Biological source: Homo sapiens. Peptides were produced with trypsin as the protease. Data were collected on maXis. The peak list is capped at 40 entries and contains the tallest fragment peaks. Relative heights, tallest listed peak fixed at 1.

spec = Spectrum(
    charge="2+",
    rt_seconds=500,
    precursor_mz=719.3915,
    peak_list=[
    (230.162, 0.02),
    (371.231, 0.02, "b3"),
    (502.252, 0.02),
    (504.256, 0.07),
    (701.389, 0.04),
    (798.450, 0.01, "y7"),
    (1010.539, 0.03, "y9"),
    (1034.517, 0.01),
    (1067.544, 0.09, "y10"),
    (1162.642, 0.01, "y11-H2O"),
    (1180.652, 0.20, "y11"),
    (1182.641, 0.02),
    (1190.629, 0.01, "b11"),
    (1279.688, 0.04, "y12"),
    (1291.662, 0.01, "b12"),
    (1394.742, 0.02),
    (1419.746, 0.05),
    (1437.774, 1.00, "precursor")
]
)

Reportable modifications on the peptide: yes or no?
Yes. Mods: carbamidomethylation on the N-terminus.

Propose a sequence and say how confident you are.
[Carbamidomethyl]-TVIGPDGHKEVTK, fairly confident